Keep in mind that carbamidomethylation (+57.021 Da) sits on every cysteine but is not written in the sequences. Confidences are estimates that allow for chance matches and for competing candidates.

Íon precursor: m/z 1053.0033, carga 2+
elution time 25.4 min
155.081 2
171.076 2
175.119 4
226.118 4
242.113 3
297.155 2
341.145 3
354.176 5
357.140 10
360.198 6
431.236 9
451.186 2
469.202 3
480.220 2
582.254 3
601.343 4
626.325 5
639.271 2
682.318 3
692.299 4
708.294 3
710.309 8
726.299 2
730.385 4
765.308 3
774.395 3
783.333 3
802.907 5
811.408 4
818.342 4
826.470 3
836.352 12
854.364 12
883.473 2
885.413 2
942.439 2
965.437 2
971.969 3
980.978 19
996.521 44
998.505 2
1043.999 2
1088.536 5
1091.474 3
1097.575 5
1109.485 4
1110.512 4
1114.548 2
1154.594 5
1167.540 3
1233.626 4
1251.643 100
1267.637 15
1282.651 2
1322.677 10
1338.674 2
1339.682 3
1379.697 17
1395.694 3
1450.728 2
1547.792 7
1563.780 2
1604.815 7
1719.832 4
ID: GSP(ox)GADGPAGAPGTP(ox)GPQGIAGQR
Reliability: weak
What each peak is: 155.081 = internal GP; 171.076 = internal P(ox)G; 175.119 = y1; 226.118 = internal PQ; 242.113 = internal P(ox)GA; 297.155 = internal PAGA; 341.145 = internal ADGP; 357.140 = internal P(ox)GAD; 360.198 = y3; 431.236 = y4; 601.343 = y6; 626.325 = y13++; 708.294 = b9-H2O; 726.299 = b9; 765.308 = b10-H2O; 774.395 = y17++; 783.333 = b10; 802.907 = y18++; 836.352 = b11-H2O; 854.364 = b11; 883.473 = y9; 971.969 = y22-H2O++; 980.978 = y22++; 996.521 = y10; 1043.999 = p-H2O++; 1091.474 = b14-H2O; 1097.575 = y11; 1109.485 = b14; 1154.594 = y12; 1233.626 = y13-H2O; 1251.643 = y13; 1322.677 = y14; 1379.697 = y15; 1450.728 = y16; 1547.792 = y17; 1604.815 = y18; 1719.832 = y19

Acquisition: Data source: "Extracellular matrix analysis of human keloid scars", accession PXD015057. The sample was prepared from Homo sapiens. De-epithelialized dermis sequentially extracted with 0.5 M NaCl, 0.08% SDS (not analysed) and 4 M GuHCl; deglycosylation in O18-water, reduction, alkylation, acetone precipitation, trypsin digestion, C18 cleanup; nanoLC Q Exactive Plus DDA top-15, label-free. Experimental condition: material: dermis (de-epithelialized skin); extract: 4 M guanidine hydrochloride (integral ECM fraction). The digest was prepared with trypsin.